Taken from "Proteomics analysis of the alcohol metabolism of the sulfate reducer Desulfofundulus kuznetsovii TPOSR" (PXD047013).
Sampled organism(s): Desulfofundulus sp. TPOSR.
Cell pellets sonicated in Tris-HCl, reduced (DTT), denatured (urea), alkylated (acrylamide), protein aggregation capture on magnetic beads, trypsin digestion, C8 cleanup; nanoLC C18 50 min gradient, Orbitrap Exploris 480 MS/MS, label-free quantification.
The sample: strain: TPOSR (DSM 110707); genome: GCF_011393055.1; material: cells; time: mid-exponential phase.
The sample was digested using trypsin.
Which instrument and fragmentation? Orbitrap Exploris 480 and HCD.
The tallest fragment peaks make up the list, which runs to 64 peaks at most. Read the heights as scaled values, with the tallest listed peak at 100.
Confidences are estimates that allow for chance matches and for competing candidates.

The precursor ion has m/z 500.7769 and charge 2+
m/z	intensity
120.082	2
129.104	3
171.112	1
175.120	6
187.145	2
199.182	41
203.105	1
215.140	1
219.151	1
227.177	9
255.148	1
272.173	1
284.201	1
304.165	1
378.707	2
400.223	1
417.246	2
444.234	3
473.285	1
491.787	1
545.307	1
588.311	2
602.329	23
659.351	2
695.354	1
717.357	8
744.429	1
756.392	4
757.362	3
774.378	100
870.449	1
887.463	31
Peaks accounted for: y7 = 774.378, a2 = 199.182, y8 = 887.463, y5 = 602.329, b2 = 227.177, y6 = 717.357, y1 = 175.120, y8++ = 444.234, y3 = 417.246, y2 = 304.165, y4 = 545.307, internal-LG = 171.112, b3 = 284.201, y3-NH3 = 400.223
Call: ILGDGQLER
Reliability: 99%
Modifications: none; Elemental formula: C42H73N13O15; Theoretical neutral mass: 999.5349 Da; Bond coverage: 8 of 8; Protein: Large ribosomal subunit protein uL15 (rplO, A0A6N7IMQ2); Location: 112-120; Neutral mass: 999.539 Da; Order not fixed by the main ion series: none